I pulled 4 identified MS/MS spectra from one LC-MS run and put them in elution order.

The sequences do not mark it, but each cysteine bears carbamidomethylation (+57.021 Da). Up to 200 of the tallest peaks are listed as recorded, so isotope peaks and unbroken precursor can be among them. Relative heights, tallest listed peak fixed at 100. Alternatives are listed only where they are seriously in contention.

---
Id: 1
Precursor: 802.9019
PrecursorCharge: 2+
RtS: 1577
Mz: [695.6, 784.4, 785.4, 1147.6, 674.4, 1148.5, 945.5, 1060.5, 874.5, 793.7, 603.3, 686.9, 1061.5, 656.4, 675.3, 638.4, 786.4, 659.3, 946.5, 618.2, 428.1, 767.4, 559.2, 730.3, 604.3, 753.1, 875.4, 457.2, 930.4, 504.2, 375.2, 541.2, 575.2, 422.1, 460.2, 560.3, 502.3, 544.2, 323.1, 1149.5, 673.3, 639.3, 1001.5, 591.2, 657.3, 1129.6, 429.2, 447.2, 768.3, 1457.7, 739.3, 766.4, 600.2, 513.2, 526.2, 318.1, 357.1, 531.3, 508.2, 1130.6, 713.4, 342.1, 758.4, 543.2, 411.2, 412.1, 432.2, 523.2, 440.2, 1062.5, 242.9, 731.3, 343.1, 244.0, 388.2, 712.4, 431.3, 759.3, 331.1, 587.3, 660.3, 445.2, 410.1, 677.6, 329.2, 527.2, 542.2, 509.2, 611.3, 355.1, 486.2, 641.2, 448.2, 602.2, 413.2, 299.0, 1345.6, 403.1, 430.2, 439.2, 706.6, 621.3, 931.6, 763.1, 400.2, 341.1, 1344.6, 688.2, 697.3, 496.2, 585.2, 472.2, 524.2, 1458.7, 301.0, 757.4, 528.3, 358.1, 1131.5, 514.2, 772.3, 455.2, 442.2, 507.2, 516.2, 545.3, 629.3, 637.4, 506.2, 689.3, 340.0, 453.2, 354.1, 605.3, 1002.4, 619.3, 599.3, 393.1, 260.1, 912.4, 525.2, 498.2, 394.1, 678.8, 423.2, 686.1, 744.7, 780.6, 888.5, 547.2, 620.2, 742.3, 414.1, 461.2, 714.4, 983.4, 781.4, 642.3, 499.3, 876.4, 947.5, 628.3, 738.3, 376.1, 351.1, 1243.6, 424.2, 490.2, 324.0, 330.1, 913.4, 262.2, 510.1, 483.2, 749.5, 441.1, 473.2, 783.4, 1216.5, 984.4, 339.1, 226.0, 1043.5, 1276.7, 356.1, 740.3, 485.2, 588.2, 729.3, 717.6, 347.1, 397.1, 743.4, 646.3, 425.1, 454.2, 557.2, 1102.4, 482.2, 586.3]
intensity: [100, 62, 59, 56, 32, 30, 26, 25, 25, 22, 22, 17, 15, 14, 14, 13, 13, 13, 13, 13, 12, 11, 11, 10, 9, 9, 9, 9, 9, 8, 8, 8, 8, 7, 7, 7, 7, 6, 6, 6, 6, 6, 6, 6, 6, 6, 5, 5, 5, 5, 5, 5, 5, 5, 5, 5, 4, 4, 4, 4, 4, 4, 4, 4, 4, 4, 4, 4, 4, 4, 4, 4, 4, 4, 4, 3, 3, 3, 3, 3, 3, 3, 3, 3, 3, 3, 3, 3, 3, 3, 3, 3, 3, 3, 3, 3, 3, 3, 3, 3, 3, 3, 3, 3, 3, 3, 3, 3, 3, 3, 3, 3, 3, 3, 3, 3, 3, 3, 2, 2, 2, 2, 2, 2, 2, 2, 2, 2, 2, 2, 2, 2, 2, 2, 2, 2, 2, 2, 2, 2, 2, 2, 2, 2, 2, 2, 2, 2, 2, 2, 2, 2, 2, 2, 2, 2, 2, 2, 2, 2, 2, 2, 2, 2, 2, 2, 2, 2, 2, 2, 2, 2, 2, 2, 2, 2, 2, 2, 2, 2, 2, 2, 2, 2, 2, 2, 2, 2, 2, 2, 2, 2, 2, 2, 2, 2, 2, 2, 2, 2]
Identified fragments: 260.1 = y2 +IK | 388.2 = y4 +GA | 502.3 = y5 +N | 603.3 = y6 +T | 674.4 = y7 +A | 874.5 = y9 +AE | 945.5 = y10 +A | 1060.5 = y11 +D | 1147.6 = y12 +S | 638.4 = y13++ +K | 695.6 = y14++ +N | 753.1 = y15++ +D | 457.2 = b4 | 544.2 = b5 +S | 659.3 = b6 +D | 730.3 = b7 +A | 930.4 = b9 +AE | 1001.5 = b10 +A | 1344.6 = b14 | 1457.7 = b15 +I | 656.4 = y7-H2O | 1129.6 = y12-H2O | 439.2 = b4-H2O | 440.2 = b4-NH3 | 526.2 = b5-H2O | 641.2 = b6-H2O | 712.4 = b7-H2O | 713.4 = b7-NH3 | 784.4 = b8-NH3 | 912.4 = b9-H2O | 983.4 = b10-H2O | 793.7 = parent-H2O++ | 545.3 = b5 M+1 | 604.3 = y6 M+1 | 660.3 = b6 M+1 | 675.3 = y7 M+1 | 714.4 = b7-NH3 M+1 | 731.3 = b7 M+1 | 875.4 = y9 M+1 | 931.6 = b9 M+1 | 946.5 = y10 M+1 | 1002.4 = b10 M+1 | 1061.5 = y11 M+1 | 1148.5 = y12 M+1 | 1458.7 = b15 M+1
Candidates, best first:
#1 VDNKSDAAEATNGAIK via the M+1 peak (confidence 0.99)
Explained intensity: 52% | Backbone bonds with an ion: 13 of 15 | Protein: Branched-chain amino acid transport system substrate-binding protein (HNR31_002564, A0A7V9Z872)

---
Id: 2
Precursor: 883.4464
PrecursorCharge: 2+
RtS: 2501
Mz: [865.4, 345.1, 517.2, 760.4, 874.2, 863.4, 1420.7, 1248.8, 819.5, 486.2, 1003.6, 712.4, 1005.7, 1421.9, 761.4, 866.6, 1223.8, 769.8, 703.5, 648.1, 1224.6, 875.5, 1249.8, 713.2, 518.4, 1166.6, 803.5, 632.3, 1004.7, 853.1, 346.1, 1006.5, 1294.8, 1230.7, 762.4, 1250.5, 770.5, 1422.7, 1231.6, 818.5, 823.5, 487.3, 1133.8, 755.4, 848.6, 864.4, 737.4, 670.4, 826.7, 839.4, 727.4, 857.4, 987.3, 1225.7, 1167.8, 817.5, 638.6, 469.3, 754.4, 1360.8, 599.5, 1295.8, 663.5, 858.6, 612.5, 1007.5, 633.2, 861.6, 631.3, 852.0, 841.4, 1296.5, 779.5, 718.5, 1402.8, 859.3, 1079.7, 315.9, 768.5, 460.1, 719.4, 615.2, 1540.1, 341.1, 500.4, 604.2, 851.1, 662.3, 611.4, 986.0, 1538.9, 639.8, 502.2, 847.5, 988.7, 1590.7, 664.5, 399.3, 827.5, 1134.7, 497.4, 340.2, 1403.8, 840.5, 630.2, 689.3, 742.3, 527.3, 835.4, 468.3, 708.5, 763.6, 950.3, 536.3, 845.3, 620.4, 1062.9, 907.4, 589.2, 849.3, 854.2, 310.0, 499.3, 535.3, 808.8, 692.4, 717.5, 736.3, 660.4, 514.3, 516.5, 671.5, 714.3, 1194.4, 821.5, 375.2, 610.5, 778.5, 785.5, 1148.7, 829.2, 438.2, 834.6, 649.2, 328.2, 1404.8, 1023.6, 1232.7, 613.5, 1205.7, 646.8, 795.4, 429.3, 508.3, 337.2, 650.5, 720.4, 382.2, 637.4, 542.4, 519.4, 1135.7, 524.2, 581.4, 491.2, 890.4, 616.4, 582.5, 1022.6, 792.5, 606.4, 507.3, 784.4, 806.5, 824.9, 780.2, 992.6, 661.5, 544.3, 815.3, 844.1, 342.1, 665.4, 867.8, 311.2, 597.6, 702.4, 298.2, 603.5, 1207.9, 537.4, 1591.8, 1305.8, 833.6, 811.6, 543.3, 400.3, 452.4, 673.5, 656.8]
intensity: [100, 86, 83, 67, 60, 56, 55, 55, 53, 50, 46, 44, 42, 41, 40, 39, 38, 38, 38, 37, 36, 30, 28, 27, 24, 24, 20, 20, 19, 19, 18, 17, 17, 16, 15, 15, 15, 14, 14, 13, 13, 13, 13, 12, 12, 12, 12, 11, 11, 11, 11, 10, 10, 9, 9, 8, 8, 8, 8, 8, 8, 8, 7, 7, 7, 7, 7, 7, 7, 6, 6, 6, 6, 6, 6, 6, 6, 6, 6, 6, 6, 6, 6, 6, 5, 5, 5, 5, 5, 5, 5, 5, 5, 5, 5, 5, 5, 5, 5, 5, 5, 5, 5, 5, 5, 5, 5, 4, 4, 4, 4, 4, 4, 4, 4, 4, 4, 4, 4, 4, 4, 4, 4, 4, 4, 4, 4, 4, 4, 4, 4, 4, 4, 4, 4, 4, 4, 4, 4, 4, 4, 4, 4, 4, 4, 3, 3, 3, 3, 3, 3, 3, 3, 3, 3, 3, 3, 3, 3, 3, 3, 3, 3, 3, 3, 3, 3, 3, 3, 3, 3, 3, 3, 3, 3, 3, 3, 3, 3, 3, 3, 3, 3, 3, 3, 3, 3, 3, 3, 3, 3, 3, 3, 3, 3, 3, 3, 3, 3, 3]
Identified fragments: 345.1 = y3 +GLR | 517.2 = y5 +GD | 632.3 = y6 +D | 760.4 = y7 +K | 875.5 = y8 +D | 1003.6 = y9 +K | 1166.6 = y10 +Y | 1223.8 = y11 +G | 1294.8 = y12 +A | 648.1 = y12++ | 712.4 = y13++ +E | 769.8 = y14++ +D | 826.7 = y15++ +L | 542.4 = b5 | 599.5 = b6 +G | 890.4 = b8 +YK | 1005.7 = b9 +D | 1133.8 = b10 +K | 1248.8 = b11 +D | 1305.8 = b12 +G | 1420.7 = b13 +D | 1590.7 = b15 +GL | 857.4 = y8-H2O | 817.5 = y15-H2O++ | 1230.7 = b11-H2O | 514.3 = a5 | 874.2 = parent-H2O++ | 518.4 = y5 M+1 | 633.2 = y6 M+1 | 761.4 = y7 M+1 | 858.6 = y8-H2O M+1 | 1004.7 = y9 M+1 | 1006.5 = b9 M+1 | 1134.7 = b10 M+1 | 1167.8 = y10 M+1 | 1224.6 = y11 M+1 | 1249.8 = b11 M+1 | 1295.8 = y12 M+1 | 1591.8 = b15 M+1
Candidates, best first:
#1 LLDEAGYKDKDGDGLR via the M+1 peak (confidence 0.99)
Explained intensity: 45% | Backbone bonds with an ion: 14 of 15 | Protein: Peptide/nickel transport system substrate-binding protein (HNR31_003217, A0A7W0C114)

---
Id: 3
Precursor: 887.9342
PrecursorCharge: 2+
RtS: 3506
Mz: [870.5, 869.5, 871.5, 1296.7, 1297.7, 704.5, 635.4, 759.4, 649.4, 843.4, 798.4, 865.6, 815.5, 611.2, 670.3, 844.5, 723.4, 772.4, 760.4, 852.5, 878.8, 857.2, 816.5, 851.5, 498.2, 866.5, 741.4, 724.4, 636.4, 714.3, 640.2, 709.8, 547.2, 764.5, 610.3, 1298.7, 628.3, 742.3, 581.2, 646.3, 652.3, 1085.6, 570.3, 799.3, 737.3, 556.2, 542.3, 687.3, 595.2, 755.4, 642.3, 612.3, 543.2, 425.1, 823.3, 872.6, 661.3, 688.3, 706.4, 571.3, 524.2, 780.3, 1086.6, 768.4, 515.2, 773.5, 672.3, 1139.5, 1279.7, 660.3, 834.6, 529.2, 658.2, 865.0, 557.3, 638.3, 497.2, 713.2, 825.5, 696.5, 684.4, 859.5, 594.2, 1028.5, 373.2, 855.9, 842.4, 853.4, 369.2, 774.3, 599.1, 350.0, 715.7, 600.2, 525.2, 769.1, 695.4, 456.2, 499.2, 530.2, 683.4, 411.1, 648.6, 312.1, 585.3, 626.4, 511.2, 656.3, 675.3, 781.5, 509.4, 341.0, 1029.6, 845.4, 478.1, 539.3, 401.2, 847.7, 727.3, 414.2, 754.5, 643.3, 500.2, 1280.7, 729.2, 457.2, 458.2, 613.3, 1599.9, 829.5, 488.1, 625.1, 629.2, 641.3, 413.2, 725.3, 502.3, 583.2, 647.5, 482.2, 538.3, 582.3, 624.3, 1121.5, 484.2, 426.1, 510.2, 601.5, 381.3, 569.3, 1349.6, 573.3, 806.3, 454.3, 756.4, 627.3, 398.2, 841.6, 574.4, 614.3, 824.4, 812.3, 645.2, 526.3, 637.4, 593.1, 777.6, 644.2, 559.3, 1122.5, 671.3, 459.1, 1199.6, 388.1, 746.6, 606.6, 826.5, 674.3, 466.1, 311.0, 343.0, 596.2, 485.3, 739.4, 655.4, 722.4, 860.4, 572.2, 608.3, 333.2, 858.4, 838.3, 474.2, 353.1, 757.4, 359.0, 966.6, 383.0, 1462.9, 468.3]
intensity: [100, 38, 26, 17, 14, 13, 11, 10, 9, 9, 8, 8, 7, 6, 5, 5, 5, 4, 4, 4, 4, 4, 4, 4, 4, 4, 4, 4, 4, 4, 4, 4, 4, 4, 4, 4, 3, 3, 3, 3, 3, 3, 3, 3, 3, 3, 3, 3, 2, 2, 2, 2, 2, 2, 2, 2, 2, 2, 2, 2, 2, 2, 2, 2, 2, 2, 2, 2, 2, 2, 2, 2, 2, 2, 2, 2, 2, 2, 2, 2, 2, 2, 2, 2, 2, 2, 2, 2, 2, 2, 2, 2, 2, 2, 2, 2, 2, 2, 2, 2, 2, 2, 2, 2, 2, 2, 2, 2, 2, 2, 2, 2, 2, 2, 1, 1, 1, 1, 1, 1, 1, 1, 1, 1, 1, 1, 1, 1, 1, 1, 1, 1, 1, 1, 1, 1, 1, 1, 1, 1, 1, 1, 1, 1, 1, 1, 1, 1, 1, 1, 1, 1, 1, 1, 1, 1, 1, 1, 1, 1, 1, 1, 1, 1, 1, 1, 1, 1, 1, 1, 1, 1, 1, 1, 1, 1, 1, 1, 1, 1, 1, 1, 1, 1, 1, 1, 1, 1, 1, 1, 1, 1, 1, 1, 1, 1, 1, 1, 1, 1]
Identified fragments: 635.4 = y5 | 764.5 = y6 +E | 865.6 = y7 +T | 1085.6 = y9 +GY | 1296.7 = y11 +PN | 1139.5 = b10 | 1279.7 = y11-NH3 | 672.3 = b6-NH3 | 547.2 = a5 | 661.3 = a6 | 636.4 = y5 M+1 | 866.5 = y7 M+1 | 1086.6 = y9 M+1 | 1280.7 = y11-NH3 M+1 | 1297.7 = y11 M+1
Candidates, best first:
#1 GYEQPNGYTEPILHR via the M+1 peak (confidence 0.90)
Explained intensity: 13% | Backbone bonds with an ion: 5 of 14 | Protein: Malate synthase G (glcB, A0A7V9Z887)

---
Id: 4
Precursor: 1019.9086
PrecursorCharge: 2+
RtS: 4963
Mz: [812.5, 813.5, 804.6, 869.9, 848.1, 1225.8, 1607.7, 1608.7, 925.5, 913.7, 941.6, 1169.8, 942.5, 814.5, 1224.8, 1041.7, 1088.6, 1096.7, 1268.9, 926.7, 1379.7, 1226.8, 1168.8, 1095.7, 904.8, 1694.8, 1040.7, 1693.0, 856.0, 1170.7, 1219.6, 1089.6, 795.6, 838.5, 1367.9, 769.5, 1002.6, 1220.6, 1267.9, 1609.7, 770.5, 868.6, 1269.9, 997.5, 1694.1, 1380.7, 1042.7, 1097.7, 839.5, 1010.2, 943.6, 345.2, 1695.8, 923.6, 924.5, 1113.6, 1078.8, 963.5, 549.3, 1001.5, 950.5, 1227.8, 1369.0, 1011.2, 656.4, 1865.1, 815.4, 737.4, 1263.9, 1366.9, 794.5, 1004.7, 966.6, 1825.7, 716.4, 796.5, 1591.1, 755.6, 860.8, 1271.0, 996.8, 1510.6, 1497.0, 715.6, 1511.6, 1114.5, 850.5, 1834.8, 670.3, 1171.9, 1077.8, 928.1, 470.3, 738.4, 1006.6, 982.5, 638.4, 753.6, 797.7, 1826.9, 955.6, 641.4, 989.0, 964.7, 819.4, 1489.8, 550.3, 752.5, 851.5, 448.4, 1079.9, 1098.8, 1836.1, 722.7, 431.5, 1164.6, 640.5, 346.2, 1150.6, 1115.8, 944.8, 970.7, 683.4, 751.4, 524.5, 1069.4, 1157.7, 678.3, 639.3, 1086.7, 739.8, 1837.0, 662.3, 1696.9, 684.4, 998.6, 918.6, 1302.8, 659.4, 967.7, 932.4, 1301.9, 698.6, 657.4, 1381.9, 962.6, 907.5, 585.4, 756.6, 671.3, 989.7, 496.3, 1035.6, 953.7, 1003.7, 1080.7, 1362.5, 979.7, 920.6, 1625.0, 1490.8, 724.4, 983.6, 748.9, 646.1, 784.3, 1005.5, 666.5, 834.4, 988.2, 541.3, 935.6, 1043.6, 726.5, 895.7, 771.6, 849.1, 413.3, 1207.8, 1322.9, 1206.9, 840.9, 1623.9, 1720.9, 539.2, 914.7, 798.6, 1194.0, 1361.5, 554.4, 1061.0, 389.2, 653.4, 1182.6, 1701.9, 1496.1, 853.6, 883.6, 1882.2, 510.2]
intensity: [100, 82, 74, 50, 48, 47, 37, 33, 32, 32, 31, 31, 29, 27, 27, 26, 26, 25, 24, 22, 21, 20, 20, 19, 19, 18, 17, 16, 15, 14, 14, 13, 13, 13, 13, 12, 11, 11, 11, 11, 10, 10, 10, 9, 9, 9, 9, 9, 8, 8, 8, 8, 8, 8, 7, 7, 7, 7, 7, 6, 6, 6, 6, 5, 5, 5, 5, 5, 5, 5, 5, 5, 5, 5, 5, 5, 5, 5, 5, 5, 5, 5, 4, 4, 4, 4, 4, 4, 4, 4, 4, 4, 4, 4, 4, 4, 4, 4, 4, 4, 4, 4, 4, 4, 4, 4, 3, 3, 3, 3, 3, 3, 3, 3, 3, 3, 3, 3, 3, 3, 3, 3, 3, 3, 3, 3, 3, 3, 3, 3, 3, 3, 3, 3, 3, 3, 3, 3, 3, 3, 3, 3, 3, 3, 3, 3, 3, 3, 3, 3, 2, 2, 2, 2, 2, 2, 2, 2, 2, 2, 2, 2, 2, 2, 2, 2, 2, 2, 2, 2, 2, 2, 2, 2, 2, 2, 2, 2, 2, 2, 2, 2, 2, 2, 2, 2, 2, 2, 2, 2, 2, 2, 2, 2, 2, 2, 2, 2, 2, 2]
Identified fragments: 448.4 = y4 | 549.3 = y5 +T | 678.3 = y6 +E | 838.5 = y7 +C | 925.5 = y8 +S | 1088.6 = y9 +Y | 1219.6 = y10 +M | 1379.7 = y11 +C | 1510.6 = y12 +M | 1607.7 = y13 +P | 804.6 = y13++ | 1694.8 = y14 +S | 848.1 = y14++ | 1825.7 = y15 +M | 913.7 = y15++ | 659.4 = b6 | 950.5 = b8 +CM | 1113.6 = b9 +Y | 1489.8 = b12 +SCE | 1834.8 = b15 +TED | 907.5 = y8-H2O | 795.6 = y13-H2O++ | 413.3 = b4-H2O | 510.2 = b5-H2O | 641.4 = b6-H2O | 1095.7 = b9-H2O | 1182.6 = b10-H2O | 839.5 = y7 M+1 | 1089.6 = y9 M+1 | 1114.5 = b9 M+1 | 1220.6 = y10 M+1 | 1380.7 = y11 M+1 | 1490.8 = b12 M+1 | 1511.6 = y12 M+1 | 1608.7 = y13 M+1 | 1695.8 = y14 M+1 | 1826.9 = y15 M+1
Candidates, best first:
#1 IVMSPMCMYSCETEDGK via the M+1 peak (confidence 0.99)
Explained intensity: 29% | Backbone bonds with an ion: 13 of 16 | Protein: NADPH dehydrogenase (namA, A0A7V9Z3K7)

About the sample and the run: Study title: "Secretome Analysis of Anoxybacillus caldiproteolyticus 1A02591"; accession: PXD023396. Material from Thermaerobacillus caldiproteolyticus was analysed. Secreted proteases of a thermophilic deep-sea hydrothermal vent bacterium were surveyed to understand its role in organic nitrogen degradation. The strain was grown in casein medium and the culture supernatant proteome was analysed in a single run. Sample details: strain: 1A02591; material: culture supernatant (secretome); medium: casein medium (0.3% casein, 0.2% yeast extract, artificial seawater, pH 7.5); time: 12 h growth at 55°C; extract: TCA/acetone precipitated proteins, trypsin digest; genome: JAEILW000000000. Digest: trypsin. These are CID spectra acquired on LTQ Orbitrap Elite. Low-resolution MS/MS; allow 0.5 m/z on fragment masses.